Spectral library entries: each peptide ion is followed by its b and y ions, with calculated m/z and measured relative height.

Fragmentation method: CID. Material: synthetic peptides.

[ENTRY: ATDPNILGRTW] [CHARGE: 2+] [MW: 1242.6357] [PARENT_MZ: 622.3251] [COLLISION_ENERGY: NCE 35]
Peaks
205.097,6 y1
288.119,5 b3
306.145,12 y2
316.679,1 y5^2
385.172,1 b4
430.243,1 y7^2
462.246,7 y3
469.756,7 b9^2
478.769,100 y8^2
499.215,3 b5
519.267,79 y4
520.280,22 b10^2
536.283,48 y9^2
586.807,4 y10^2
612.299,38 b6
632.352,75 y5
725.383,47 b7
745.436,10 y6
782.404,5 b8
859.478,4 y7
938.505,19 b9
956.531,39 y8
1039.553,18 b10
1071.558,14 y9

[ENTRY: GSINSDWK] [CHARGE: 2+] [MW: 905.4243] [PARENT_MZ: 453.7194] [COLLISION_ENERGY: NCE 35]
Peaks
145.061,5 b2
147.113,5 y1
258.145,9 b3
325.151,1 y5^2
333.192,42 y2
372.188,17 b4
381.693,54 y6^2
425.209,11 y7^2
448.219,7 y3
459.220,1 b5
535.251,35 y4
574.247,22 b6
649.294,100 y5
760.326,11 b7
762.378,35 y6
849.410,1 y7

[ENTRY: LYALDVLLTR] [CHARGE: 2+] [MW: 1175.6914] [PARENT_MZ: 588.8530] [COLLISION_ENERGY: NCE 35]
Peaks
175.119,2 y1
276.167,17 y2
277.155,31 b2
301.205,1 y5^2
348.192,28 b3
358.719,1 y6^2
389.251,28 y3
415.261,1 y7^2
450.779,2 y8^2
461.276,11 b4
502.335,27 y4
532.311,5 y9^2
576.303,9 b5
601.403,18 y5
675.371,16 b6
716.430,51 y6
788.455,20 b7
829.514,34 y7
900.551,100 y8
901.539,61 b8
1002.587,3 b9
1063.615,4 y9

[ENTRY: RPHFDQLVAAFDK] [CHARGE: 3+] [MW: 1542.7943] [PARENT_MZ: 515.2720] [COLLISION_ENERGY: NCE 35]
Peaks
147.113,1 y1
196.114,1 b3^2
205.108,1 y3^2
240.626,1 y4^2
254.161,36 b2
262.140,2 y2
269.648,2 b4^2
276.145,1 y5^2
325.679,5 y6^2
327.161,18 b5^2
382.221,5 y7^2
391.191,58 b6^2
391.220,58 b3
409.208,6 y3
447.733,100 b7^2
480.245,18 y4
497.267,52 b8^2
503.764,5 y9^2
532.785,17 b9^2
538.288,2 b4
551.282,74 y5
577.298,4 y10^2
641.838,4 b11^2
650.351,62 y6
653.315,9 b5
694.354,1 y12^2
699.352,6 b12^2
763.435,16 y7
781.374,17 b6
891.493,7 y8
894.458,13 b7
993.526,1 b8
1006.520,4 y9
1064.564,1 b9
1135.601,1 b10
1153.589,2 y10

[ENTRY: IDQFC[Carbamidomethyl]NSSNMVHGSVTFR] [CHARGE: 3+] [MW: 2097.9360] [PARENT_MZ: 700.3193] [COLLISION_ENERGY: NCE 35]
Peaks
212.121,1 y3^2
229.118,3 b2
305.171,1 y5^2
322.187,2 y2
357.177,14 b3
402.212,11 y7^2
423.235,2 y3
451.746,5 y8^2
504.245,8 b4
517.266,8 y9^2
522.303,4 y4
574.287,9 y10^2
609.336,9 y5
617.803,8 y11^2
661.320,26 y12^2
664.276,12 b5
666.357,12 y6
717.300,1 b12^2
718.341,31 y13^2
745.811,1 b13^2
778.319,3 b6
798.356,88 y14^2
803.416,12 y7
838.861,1 b15^2
865.351,2 b7
871.891,100 y15^2
889.385,1 b16^2
902.484,2 y8
935.920,26 y16^2
952.383,2 b8
962.919,2 b17^2
993.433,25 y17^2
1033.525,2 y9
1066.426,2 b9
1147.568,9 y10
1197.466,1 b10
1234.600,1 y11
1296.535,1 b11
1321.632,1 y12
1435.675,1 y13

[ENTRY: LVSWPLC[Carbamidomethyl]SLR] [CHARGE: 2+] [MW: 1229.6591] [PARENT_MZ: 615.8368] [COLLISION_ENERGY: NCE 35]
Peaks
175.119,1 y1
213.160,9 b2
288.203,32 y2
300.192,6 b3
373.205,13 y6^2
375.235,3 y3
466.245,16 y7^2
486.271,11 b4
509.761,16 y8^2
535.266,4 y4
559.295,5 y9^2
583.324,3 b5
648.350,4 y5
696.408,1 b6
745.403,100 y6
856.439,2 b7
931.482,10 y7
943.471,9 b8
1018.514,41 y8
1056.555,1 b9
1117.582,1 y9

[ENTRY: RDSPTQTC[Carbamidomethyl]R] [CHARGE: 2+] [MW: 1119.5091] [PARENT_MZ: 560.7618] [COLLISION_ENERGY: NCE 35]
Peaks
175.119,14 y1
272.135,18 b2
335.150,6 y2
393.691,6 b7^2
425.198,19 y7^2
436.197,6 y3
456.220,30 b4
473.706,3 b8^2
482.711,85 y8^2
762.356,21 y6
786.374,13 b7
849.388,100 y7
946.405,17 b8
964.415,15 y8

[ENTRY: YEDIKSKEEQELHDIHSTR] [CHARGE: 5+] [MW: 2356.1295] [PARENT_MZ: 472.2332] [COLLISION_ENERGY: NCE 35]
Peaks
138.587,1 y2^2
167.424,1 y4^3
175.119,1 y1
182.103,1 y3^2
205.119,1 y5^3
243.461,1 y6^3
250.632,20 y4^2
276.167,2 y2
289.147,4 y7^3
293.113,14 b2
307.174,64 y5^2
325.163,1 b5^2
326.842,12 y8^3
331.834,1 b8^3
363.199,18 y3
368.679,1 b6^2
408.140,33 b3
412.542,2 y10^3
417.535,1 b10^3
433.217,18 y7^2
455.557,4 y11^3
460.549,6 b11^3
489.759,8 y8^2
497.248,1 b8^2
498.571,3 y12^3
500.258,9 y4
521.224,3 b4
543.930,4 b13^3
554.281,4 y9^2
561.769,2 b9^2
570.280,26 y14^3
582.272,100 b14^3
612.978,21 y15^3
613.342,21 y5
618.310,2 y10^2
619.967,2 b15^3
625.799,1 b10^2
649.319,1 b5
650.673,3 y16^3
665.653,1 b16^3
689.015,1 y17^3
690.320,6 b11^2
694.664,1 b17^3
728.347,4 b18^3
728.369,4 y6
736.351,1 b6
746.862,3 b12^2
747.353,3 y12^2
811.400,5 y13^2
815.391,1 b13^2
854.916,1 y14^2
864.446,1 b7
865.427,1 y7
872.905,1 b14^2
929.447,1 b15^2
975.506,1 y16^2
978.512,1 y8
993.489,1 b8
1097.540,1 y18^2
1122.531,1 b9
1493.698,1 y12

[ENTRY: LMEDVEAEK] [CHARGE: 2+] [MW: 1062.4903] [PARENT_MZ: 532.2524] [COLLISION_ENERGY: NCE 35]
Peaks
245.132,19 b2
276.155,1 y2
288.155,1 y5^2
345.669,1 y6^2
347.193,3 y3
374.174,4 b3
410.190,1 y7^2
476.235,12 y4
489.201,3 b4
575.304,5 y5
588.270,2 b5
690.330,17 y6
717.312,2 b6
788.349,1 b7
819.373,100 y7
917.392,2 b8
950.414,9 y8